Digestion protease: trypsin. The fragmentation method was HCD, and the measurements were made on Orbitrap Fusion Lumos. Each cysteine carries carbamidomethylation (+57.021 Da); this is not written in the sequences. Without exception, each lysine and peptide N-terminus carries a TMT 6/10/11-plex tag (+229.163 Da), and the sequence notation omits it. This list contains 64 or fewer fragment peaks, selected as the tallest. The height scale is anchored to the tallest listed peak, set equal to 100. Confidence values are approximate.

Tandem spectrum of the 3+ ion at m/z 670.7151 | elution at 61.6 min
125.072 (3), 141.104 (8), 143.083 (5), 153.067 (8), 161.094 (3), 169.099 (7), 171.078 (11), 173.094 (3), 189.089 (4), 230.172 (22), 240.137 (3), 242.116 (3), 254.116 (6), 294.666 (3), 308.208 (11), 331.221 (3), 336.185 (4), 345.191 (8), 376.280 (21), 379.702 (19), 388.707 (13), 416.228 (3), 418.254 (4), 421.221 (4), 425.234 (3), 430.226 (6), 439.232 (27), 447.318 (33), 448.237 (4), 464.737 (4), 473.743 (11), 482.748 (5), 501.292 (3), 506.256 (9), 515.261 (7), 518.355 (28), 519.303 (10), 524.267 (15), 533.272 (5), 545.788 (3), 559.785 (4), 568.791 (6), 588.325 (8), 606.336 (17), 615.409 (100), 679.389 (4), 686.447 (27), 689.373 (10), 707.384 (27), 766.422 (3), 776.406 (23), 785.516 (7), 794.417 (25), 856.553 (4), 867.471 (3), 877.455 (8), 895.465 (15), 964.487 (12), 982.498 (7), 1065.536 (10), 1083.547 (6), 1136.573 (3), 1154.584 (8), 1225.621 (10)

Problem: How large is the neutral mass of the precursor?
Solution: 2009.123 Da, obtained as 3 × (m/z − 1.00728).

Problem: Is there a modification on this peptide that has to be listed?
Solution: No, none to report.

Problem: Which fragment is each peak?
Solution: 376.280 is y1, 447.318 is y2, 518.355 is y3, 615.409 is y4, 308.208 is y4++, 686.447 is y5, 785.516 is y6, 856.553 is y7, 331.221 is b1, 418.254 is b2, 519.303 is b3, 606.336 is b4, 707.384 is b5, 794.417 is b6, 895.465 is b7, 982.498 is b8, 1083.547 is b9, 1154.584 is b10, 1225.621 is b11, 501.292 is b3-H2O, 588.325 is b4-H2O, 689.373 is b5-H2O, 776.406 is b6-H2O, 877.455 is b7-H2O, 964.487 is b8-H2O, 1065.536 is b9-H2O, 1136.573 is b10-H2O, 679.389 is a5, 766.422 is a6, 867.471 is a7, 141.104 is int(AP-CO), 143.083 is int(AA), 161.094 is int(ST-CO), 169.099 is int(AP), 171.078 is int(ST-H2O), 173.094 is int(TA), 189.089 is int(ST), 240.137 is int(APA), 230.172 is tag ion

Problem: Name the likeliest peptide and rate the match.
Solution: {"TSTSTSTSTAAVAPAAK": "99%"}

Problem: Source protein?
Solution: Peptidoglycan-binding LysM (Dhaf_2242, B8FSR2), residues 123 to 139.

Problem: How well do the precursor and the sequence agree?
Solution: The theoretical m/z is 670.7088, which gives an error of +9.4 ppm.